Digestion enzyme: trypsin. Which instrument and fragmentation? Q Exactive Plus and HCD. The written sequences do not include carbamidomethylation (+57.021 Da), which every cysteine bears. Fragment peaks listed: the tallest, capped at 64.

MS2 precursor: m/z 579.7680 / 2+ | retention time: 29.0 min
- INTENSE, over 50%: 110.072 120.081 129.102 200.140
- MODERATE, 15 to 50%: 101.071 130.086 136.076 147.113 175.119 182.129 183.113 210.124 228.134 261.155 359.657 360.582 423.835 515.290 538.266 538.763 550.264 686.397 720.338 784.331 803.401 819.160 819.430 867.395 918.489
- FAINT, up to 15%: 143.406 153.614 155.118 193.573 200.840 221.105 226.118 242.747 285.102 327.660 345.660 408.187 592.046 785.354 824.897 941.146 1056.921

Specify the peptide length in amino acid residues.
The peptide is 10 residues long.

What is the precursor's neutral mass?
Multiplying (m/z − 1.00728) by 2 gives a neutral mass of 1157.521 Da.

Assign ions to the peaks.
147.113 is y1 +K | 261.155 is y2 +N | 408.187 is y3 +M[+15.9949] | 550.264 is y5 +AA | 784.331 is y7 +SM[+15.9949] | 228.134 is b2 +QV | 129.102 is y1-H2O | 130.086 is y1-NH3 | 720.338 is y7-CH4SO | 210.124 is b2-H2O | 101.071 is a1 | 200.140 is a2 | 120.081 is Imm-F

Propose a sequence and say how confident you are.
QVFSM[+15.9949]AAM[+15.9949]NK
Estimated confidence: almost certain, 99%

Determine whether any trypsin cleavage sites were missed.
No missed cleavages.